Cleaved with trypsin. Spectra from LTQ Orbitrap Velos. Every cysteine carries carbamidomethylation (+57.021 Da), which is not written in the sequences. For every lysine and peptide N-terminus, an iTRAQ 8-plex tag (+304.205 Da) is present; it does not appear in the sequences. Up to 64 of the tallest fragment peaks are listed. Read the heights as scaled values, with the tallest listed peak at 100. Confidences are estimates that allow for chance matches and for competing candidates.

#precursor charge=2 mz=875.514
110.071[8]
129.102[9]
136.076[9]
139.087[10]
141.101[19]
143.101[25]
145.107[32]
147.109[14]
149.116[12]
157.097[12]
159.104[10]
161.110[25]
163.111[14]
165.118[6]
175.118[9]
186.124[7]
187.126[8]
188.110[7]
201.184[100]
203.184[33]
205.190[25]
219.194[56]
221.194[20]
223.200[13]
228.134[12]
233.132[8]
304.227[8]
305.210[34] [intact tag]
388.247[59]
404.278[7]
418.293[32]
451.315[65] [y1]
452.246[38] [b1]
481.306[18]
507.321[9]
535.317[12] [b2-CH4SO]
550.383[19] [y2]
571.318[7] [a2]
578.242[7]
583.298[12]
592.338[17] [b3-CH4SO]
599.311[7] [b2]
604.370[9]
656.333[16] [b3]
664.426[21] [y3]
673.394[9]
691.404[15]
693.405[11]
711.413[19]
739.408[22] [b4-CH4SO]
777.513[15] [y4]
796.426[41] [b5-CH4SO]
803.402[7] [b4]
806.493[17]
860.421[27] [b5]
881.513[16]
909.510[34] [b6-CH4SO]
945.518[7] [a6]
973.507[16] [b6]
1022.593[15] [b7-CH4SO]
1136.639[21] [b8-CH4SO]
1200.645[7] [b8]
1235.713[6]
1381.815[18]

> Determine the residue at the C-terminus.
K (lysine).

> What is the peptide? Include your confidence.
M(+15.99)FGFGILNVK
Reliability: secure
Could also be: -

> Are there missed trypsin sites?
Missed sites: 0.

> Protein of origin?
ER lumen protein-retaining receptor (PTTT1_LOCUS26678, A0A8J9S6L3), residues 38 to 47.